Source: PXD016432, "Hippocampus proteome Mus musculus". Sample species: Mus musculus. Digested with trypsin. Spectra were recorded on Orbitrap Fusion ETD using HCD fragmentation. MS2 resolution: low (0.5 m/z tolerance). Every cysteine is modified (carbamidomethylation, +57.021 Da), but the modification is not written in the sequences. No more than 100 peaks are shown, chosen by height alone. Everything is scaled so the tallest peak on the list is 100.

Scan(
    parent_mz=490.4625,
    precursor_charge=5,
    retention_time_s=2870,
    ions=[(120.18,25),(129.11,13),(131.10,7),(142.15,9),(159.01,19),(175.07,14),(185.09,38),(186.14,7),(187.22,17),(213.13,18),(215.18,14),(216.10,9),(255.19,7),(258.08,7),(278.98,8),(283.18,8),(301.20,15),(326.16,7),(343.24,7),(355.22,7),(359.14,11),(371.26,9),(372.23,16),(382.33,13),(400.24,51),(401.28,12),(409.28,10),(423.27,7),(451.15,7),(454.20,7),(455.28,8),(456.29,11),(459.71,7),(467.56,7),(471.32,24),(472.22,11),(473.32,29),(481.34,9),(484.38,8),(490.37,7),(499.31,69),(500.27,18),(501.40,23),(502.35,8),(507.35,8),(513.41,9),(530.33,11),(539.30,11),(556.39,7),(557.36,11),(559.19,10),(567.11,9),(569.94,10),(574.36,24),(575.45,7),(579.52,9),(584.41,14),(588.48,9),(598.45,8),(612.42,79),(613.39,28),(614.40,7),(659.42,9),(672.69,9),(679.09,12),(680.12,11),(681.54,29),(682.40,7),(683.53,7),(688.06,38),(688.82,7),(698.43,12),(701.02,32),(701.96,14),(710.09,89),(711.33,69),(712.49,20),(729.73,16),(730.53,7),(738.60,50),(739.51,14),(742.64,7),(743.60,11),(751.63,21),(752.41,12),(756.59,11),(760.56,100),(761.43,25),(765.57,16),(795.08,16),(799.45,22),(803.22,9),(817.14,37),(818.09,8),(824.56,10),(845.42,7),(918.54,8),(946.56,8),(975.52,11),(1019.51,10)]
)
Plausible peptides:
* QGQGQLVTCSGAFK(carb)EGSLRIIR | 55%
* QGPHQPGLDPPKHRGDTASLLAR | 10%
* other | 35%
Precursor neutral mass: 2447.276 Da
Labelled peaks, taking the likeliest candidate:
| m/z | ion |
|---|---|
| 120.18 | imm(F) |
| 175.07 | y1 |
| 343.24 | a4 |
| 371.26 | b4 |
| 481.34 | b5-H2O |
| 499.31 | b5 |
| 500.27 | b5 isotope |
| 557.36 | y4 |
| 612.42 | b6 |
| 613.39 | b6 isotope |
| 946.56 | b18++ |
| 975.52 | y17++ |